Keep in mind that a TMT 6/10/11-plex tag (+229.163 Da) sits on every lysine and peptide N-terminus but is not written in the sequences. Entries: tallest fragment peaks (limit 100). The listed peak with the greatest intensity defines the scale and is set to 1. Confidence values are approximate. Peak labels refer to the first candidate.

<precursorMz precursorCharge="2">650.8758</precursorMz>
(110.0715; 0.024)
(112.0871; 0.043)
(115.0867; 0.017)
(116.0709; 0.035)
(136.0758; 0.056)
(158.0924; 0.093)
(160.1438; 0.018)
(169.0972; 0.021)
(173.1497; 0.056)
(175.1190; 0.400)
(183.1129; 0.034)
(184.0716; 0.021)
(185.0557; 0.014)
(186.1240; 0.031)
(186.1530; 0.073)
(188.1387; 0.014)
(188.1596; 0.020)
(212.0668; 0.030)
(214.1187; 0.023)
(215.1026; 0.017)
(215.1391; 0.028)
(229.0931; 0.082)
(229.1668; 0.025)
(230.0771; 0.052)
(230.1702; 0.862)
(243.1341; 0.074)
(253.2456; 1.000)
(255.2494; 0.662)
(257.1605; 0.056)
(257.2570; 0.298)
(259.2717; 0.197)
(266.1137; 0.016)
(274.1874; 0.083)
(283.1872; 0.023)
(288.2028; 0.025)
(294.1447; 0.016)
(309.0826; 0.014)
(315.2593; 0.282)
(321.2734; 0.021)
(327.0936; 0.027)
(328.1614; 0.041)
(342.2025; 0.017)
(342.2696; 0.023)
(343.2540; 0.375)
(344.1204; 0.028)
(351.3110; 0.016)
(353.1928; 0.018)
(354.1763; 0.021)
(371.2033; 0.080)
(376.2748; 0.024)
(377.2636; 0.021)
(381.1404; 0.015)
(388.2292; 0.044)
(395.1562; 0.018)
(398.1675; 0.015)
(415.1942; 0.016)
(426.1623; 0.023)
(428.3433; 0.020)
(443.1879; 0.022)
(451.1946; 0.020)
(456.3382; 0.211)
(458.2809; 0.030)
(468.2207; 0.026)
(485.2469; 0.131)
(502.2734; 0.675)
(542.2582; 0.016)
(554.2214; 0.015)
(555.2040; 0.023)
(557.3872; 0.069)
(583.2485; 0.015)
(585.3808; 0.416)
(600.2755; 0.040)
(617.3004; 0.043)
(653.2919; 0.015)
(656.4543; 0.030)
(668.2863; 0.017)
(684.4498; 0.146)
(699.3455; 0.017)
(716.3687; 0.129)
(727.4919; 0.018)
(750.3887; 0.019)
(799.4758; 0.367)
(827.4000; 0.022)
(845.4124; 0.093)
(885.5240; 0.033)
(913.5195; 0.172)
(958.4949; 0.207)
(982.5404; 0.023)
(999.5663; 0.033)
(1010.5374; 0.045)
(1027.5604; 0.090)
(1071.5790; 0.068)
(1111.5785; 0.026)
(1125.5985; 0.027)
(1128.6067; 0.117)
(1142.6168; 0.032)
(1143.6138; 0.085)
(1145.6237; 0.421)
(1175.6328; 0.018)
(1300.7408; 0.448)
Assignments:
| m/z | ion |
|---|---|
| 175.1190 | y1 |
| 274.1874 | y2 |
| 388.2292 | y3 |
| 502.2734 | y4 |
| 617.3004 | y5 |
| 716.3687 | y6 |
| 845.4124 | y7 |
| 958.4949 | y8 |
| 343.2540 | b1 |
| 456.3382 | b2 |
| 585.3808 | b3 |
| 684.4498 | b4 |
| 799.4758 | b5 |
| 913.5195 | b6 |
| 1027.5604 | b7 |
| 158.0924 | y1-NH3 |
| 257.1605 | y2-NH3 |
| 371.2033 | y3-NH3 |
| 485.2469 | y4-NH3 |
| 600.2755 | y5-NH3 |
| 699.3455 | y6-NH3 |
| 827.4000 | y7-H2O |
| 1010.5374 | b7-NH3 |
| 315.2593 | a1 |
| 428.3433 | a2 |
| 557.3872 | a3 |
| 656.4543 | a4 |
| 885.5240 | a6 |
| 999.5663 | a7 |
| 1300.7408 | parent |
| 186.1240 | internal-NV-CO |
| 214.1187 | internal-NV |
| 215.1026 | internal-VD |
| 215.1391 | internal-IE-CO |
| 229.0931 | internal-NN |
| 230.0771 | internal-DN |
| 243.1341 | internal-IE |
| 328.1614 | internal-NNV |
| 342.2025 | internal-IEV |
| 344.1204 | internal-DNN |
| 443.1879 | internal-VDNN |
| 112.0871 | imm. R-NH3 |
| 230.1702 | whole tag |
Sequence: IIEVDNNVR
Assignment confidence: high, 99%
Modified residues: only the fixed ones | Formula: C53[13C]4H98N15[15N]O18 | Calculated monoisotopic mass: 1299.7350 Da | Mass error: +1.6 ppm | Explained intensity: 61% | Bond coverage: 8 of 8 | Order taken from the database: none

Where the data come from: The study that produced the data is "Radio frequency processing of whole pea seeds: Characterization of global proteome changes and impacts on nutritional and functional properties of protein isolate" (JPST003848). The sample comes from Lathyrus oleraceus subsp. oleraceus. The sample: material: seed protein isolate. The proteins were cleaved with trypsin. Instrument used: Q Exactive.